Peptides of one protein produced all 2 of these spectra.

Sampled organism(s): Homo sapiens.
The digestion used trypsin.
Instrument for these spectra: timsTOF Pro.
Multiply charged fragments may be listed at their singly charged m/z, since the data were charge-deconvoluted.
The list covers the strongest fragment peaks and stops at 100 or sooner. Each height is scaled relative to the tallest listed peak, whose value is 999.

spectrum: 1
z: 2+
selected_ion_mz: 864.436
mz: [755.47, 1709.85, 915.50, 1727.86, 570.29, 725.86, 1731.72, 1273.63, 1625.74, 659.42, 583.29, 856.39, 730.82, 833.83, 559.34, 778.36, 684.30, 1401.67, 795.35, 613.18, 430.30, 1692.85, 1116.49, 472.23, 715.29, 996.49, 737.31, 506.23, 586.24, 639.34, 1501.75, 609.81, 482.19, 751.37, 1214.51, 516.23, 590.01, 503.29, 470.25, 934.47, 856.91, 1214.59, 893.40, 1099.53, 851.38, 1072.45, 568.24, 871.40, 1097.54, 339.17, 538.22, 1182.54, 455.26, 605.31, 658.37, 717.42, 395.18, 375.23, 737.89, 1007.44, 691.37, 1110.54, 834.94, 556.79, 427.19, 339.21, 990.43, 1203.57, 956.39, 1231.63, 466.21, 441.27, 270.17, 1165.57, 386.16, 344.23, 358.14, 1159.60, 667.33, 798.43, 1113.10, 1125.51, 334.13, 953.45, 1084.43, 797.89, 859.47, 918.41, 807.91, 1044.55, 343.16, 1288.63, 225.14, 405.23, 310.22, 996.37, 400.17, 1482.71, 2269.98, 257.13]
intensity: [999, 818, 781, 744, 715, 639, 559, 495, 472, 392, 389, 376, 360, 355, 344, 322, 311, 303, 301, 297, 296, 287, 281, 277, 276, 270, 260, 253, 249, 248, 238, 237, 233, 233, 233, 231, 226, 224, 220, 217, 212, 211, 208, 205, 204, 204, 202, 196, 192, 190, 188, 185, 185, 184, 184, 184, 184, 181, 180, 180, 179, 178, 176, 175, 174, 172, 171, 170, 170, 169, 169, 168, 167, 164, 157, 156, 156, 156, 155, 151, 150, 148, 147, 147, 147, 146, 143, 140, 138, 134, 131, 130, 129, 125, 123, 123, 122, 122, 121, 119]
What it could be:
* VQVQDNEGCPVEALVK [99%]
Explained peaks: y4 (430.30), b4 (455.26), y5 (559.34), b5 (570.29), y7 (755.47), b7-H2O (795.35), y9 (915.50), b9-NH3 (956.39), y10 (1044.55), y12 (1273.63), y13 (1401.67), b14 (1482.71), p (1727.86)

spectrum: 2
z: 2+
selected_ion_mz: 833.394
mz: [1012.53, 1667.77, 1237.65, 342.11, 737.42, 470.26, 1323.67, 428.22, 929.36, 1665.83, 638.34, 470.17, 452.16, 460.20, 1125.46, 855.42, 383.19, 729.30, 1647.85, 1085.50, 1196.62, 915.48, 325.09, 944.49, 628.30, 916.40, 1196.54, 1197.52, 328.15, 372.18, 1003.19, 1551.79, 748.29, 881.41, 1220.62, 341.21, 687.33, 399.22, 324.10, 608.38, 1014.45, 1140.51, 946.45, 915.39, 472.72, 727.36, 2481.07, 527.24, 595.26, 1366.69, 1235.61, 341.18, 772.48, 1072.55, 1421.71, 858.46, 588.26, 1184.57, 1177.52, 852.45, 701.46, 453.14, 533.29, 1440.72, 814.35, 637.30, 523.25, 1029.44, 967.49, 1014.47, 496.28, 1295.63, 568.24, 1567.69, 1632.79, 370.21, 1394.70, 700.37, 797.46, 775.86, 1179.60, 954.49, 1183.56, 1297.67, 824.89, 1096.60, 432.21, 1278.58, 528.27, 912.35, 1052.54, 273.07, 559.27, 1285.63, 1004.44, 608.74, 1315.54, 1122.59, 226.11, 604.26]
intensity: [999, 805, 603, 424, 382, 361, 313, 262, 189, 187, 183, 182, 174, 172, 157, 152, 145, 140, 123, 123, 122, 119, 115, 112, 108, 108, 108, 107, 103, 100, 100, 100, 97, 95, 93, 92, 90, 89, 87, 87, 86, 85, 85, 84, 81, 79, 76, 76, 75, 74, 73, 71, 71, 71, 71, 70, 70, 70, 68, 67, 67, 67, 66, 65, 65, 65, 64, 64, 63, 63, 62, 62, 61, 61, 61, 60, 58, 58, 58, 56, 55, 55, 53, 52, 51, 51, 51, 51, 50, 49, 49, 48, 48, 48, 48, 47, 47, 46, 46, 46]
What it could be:
* LQVEPAVDTSGVQC[Carbamidomethyl]Y [99%]
Explained peaks: y2-H2O (324.10), b3 (341.21), y2 (342.11), int PAVD (383.19), y3-H2O (452.16), y3-NH3 (453.14), y3 (470.17), b4 (470.26), b6 (638.34), b7 (737.42), y7 (814.35), p-NH3++ (824.89), b8 (852.45), y8-NH3 (912.35), y8 (929.36), b12-NH3 (1179.60), y11 (1196.54), b12 (1196.62)

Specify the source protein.
Filamin-A (FLNA, P21333).